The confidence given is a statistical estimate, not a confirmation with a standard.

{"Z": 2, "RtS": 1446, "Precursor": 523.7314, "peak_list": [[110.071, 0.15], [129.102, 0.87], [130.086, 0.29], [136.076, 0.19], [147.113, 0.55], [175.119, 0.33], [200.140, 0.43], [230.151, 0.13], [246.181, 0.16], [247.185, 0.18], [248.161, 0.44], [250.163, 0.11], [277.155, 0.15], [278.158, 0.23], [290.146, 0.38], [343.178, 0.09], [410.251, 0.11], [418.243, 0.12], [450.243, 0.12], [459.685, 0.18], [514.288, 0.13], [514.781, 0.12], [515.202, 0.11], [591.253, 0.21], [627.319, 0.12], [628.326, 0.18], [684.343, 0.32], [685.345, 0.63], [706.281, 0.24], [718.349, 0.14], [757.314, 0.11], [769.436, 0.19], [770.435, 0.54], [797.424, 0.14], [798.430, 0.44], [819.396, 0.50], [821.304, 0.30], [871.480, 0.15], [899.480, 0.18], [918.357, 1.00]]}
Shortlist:
  KPDDWDDR | high, 99%
Chemical formula: C44H63N13O17
Bond coverage: 6 of 7
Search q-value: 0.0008
Protein's organism: Danio rerio
Observed mass: 1045.448 Da
Residues whose order the peaks leave open: W5-D6
Ion assignments:
- 175.119: y1
- 290.146: y2
- 459.685: y7 2+
- 591.253: y4
- 706.281: y5
- 757.314: b6
- 821.304: y6
- 918.357: y7

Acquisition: Taxon: Danio rerio. Sample details: material: gut; genotype: wild type. Digest: trypsin. The spectra come from Orbitrap Exploris 480, and fragmentation was by HCD.